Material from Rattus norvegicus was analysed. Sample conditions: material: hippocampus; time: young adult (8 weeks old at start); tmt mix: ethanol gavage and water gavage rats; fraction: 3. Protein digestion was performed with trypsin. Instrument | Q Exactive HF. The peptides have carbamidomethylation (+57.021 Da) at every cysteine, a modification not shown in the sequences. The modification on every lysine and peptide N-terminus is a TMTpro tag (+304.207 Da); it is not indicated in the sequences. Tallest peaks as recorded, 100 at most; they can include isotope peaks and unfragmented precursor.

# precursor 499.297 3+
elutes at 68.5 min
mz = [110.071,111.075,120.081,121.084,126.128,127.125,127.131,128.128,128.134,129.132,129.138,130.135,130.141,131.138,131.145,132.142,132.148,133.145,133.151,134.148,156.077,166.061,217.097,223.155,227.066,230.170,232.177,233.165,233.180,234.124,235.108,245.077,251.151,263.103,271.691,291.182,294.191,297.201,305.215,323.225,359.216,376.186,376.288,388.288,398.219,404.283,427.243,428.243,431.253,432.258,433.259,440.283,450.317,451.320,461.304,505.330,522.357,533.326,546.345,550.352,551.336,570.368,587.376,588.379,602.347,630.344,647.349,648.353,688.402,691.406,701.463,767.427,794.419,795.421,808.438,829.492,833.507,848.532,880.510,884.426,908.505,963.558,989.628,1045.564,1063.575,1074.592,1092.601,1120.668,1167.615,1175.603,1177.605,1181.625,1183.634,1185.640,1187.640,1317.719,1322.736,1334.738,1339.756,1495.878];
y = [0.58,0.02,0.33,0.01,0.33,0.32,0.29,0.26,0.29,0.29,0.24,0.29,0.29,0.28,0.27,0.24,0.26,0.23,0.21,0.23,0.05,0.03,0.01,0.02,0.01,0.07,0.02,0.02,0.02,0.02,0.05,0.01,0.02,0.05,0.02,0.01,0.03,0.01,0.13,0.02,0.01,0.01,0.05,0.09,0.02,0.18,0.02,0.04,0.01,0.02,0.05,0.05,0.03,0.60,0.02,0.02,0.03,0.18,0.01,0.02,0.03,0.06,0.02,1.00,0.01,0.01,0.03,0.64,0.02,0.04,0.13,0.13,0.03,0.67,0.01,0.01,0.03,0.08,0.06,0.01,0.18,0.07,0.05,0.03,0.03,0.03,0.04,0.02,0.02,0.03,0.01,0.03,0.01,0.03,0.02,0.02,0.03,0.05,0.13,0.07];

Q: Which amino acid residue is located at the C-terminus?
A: It is lysine (K).

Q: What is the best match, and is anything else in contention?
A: VEN[Deamidated]FIHK, probability 0.99

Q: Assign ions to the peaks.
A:
451.32 → y1+
588.38 → y2+
701.46 → y3+
848.53 → y4+
963.56 → y5+
1092.60 → y6+
404.28 → b1+
533.33 → b2+
648.35 → b3+
795.42 → b4+
908.51 → b5+
1045.56 → b6+
570.37 → y2-H2O+
1074.59 → y6-H2O+
630.34 → b3-H2O+
376.29 → a1+
505.33 → a2+
767.43 → a4+
880.51 → a5+
1495.88 → p+
223.16 → int IH-CO
227.07 → int EN[Deamidated]-H2O
235.11 → int N[Deamidated]F-CO
245.08 → int EN[Deamidated]
251.15 → int IH
263.10 → int N[Deamidated]F
376.19 → int N[Deamidated]FI
398.22 → int FIH
110.07 → H immonium
120.08 → F immonium
305.22 → cleaved tag
126.13 → reporter
127.13 → reporter
127.13 → reporter
128.13 → reporter
128.13 → reporter
129.13 → reporter
129.14 → reporter
130.14 → reporter
130.14 → reporter
131.14 → reporter
131.15 → reporter
132.14 → reporter
132.15 → reporter
133.15 → reporter
133.15 → reporter
134.15 → reporter
111.08 → H immonium M+1
121.08 → F immonium M+1

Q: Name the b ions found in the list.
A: b1, b2, b3, b4, b5 and b6.

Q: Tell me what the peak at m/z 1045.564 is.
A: mz=1045.564; ion=b6+; description=the first 6 residues (VENFIH), charge 1+

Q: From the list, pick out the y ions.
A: y1, y2, y3, y4, y5 and y6.

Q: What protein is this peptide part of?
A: Phosphatidylinositol transfer protein alpha isoform (Pitpna, P16446), residues 210 to 216.